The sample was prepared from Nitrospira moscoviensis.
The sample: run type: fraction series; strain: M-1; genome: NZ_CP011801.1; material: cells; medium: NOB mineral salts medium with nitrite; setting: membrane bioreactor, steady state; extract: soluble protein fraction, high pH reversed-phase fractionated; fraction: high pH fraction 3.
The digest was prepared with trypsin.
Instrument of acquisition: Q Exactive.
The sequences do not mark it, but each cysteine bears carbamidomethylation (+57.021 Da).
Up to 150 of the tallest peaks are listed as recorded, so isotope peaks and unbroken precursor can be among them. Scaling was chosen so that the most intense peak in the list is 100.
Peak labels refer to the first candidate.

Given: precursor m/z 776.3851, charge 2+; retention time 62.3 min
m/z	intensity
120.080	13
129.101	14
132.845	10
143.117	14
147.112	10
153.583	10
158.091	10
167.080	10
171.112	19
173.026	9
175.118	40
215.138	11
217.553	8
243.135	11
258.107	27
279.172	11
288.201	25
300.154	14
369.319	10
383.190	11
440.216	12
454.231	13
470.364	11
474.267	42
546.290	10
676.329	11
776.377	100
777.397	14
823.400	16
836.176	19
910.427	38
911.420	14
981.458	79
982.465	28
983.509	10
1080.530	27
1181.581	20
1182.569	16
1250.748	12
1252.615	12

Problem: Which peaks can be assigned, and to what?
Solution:
ion	m/z
imm. F	120.080
a2	143.117
y1-NH3	158.091
b2	171.112
y1	175.118
internal EI-CO	215.138
internal EI	243.135
internal GEA	258.107
y2	288.201
b3	300.154
b5-H2O	454.231
y4	474.267
y6	676.329
y7	823.400
y8	910.427
y9	981.458
y9+i	982.465
y10	1080.530
y11	1181.581
y12	1252.615

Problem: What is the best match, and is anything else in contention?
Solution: LGEATVASFSDGEIR (almost certain)

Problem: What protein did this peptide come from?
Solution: Ribose-phosphate pyrophosphokinase (prsA, A0A0K2G8Y7), residues 28 to 42.